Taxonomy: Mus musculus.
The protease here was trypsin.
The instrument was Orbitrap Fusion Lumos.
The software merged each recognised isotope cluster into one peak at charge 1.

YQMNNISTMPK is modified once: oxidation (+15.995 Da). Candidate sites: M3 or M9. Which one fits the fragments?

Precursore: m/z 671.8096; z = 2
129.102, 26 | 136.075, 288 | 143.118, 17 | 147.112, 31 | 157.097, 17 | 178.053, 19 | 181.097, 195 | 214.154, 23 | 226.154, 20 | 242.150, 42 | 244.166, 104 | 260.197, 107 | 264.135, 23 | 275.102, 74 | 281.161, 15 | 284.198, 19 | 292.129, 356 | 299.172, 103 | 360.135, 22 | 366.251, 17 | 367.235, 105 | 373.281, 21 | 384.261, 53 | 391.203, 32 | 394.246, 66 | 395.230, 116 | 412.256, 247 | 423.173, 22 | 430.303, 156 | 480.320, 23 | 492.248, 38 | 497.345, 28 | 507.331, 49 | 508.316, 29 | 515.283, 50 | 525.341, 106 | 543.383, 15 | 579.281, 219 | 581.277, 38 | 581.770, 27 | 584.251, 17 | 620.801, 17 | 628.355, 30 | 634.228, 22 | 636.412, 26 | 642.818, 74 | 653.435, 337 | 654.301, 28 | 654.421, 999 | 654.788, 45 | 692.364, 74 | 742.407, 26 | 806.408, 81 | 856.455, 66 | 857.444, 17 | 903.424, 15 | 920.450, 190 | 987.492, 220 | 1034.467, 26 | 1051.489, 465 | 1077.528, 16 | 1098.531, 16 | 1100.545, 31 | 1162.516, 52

The evidence from y5+ at 579.281, y7+ at 806.408 and y8+ at 920.450 fits M9 and not M3. The residue carrying it is M9: YQMNNISTM[Oxidation]PK.

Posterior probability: 99%
Labelled peaks: {"129.10": "y1-H2O+", "136.08": "imm(Y)", "147.11": "y1+", "226.15": "y2-H2O+", "244.17": "y2+", "264.14": "a2+", "275.10": "b2-NH3+", "292.13": "b2+", "360.14": "MNN internal", "391.20": "y3+", "423.17": "b3+", "492.25": "y4+", "515.28": "y5-CH4SO+", "579.28": "y5+", "581.28": "y10-H2O++", "581.77": "y10-NH3++", "634.23": "b5-NH3+", "692.36": "y6+", "742.41": "y7-CH4SO+", "806.41": "y7+", "856.46": "y8-CH4SO+", "903.42": "y8-NH3+", "920.45": "y8+", "987.49": "y9-CH4SO+", "1034.47": "y9-NH3+", "1051.49": "y9+", "1162.52": "y10-NH3+"}